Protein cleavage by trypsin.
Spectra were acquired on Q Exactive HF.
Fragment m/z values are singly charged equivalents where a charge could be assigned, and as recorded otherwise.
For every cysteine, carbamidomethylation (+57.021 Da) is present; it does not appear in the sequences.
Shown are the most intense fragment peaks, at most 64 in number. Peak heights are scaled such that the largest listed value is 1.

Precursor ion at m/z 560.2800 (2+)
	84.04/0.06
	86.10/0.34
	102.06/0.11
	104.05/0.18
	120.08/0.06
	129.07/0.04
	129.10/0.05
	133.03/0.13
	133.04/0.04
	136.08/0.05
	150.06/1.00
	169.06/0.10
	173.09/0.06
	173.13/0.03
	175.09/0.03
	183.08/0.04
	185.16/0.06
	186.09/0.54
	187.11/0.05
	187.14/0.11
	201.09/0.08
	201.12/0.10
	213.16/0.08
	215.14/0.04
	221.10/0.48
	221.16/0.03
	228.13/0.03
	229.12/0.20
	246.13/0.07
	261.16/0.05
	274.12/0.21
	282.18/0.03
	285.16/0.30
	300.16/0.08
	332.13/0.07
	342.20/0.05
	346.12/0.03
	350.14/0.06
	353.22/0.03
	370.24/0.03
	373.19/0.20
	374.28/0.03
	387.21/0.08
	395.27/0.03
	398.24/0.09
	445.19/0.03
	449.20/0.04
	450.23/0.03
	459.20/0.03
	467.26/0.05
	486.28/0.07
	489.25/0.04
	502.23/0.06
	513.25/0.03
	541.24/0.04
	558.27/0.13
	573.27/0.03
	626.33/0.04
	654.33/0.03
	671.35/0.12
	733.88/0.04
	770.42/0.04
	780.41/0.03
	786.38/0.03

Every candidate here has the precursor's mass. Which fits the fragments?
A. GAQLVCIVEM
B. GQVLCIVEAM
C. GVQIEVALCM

B.

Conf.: very high, 99%
Labelled peaks: 84.04: imm(E-H2O), 86.10: imm(L/I), 102.06: imm(E), 104.05: imm(M), 133.04: imm(C(cam)), 150.06: y1+, 169.06: b2-NH3+, 173.09: int. EA-CO, 183.08: int. EA-H2O, 185.16: int. VL-CO, 186.09: b2+, 201.09: int. EA, 201.12: int. VE-CO, 213.16: int. VL, 221.10: y2+, 228.13: int. QV, 229.12: int. VE, 246.13: int. LC-CO, 274.12: int. LC, 285.16: b3+, 300.16: int. VEA, 332.13: y3-H2O+, 342.20: int. IVE, 350.14: y3+, 370.24: a4+, 373.19: int. VLC, 387.21: int. LCI, 398.24: b4+, 449.20: y4+, 486.28: int. VLCI, 502.23: int. CIVE, 541.24: b5-NH3+, 558.27: b5+, 654.33: b6-NH3+, 671.35: b6+, 770.42: b7+